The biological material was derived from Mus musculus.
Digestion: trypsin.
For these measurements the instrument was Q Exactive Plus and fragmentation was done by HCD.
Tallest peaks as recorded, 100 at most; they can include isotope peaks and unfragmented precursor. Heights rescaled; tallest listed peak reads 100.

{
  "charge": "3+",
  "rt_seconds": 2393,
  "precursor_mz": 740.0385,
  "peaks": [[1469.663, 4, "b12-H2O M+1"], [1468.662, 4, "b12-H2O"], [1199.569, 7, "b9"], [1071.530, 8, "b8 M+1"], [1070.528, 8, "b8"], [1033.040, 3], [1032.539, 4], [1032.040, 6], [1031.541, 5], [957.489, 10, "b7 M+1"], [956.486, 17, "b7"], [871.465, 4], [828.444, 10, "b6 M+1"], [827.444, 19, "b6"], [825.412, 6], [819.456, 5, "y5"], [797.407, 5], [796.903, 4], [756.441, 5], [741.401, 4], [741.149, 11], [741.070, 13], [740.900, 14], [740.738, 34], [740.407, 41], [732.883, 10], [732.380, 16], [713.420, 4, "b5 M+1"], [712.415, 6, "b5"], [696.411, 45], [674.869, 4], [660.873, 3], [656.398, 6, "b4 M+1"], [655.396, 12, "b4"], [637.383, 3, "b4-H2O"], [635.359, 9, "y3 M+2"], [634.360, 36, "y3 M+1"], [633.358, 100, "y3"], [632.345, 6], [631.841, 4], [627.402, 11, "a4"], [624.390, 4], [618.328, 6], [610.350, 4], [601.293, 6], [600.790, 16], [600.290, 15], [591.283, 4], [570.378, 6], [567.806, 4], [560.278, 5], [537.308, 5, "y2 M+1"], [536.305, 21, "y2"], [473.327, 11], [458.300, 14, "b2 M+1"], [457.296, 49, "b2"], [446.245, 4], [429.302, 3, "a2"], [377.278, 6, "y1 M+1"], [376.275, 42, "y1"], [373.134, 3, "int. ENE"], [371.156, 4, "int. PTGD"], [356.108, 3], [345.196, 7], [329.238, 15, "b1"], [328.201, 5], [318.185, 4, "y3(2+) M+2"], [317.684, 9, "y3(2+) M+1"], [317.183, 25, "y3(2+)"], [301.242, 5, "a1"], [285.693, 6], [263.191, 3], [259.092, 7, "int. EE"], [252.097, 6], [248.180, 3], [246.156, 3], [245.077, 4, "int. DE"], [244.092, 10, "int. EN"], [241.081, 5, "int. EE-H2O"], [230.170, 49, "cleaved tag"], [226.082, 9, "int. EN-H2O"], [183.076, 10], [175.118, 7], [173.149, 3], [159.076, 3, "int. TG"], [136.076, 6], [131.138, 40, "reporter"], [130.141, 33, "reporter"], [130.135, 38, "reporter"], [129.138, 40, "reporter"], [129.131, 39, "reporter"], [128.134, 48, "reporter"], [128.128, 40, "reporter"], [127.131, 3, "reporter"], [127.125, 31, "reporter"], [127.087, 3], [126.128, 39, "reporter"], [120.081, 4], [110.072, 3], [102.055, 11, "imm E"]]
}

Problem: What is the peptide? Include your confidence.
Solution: (tmt)-VQPTGDENEEASVPC(cam)K(tmt) (prob. 0.99)

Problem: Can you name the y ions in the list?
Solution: y1, y2, y3 and y5.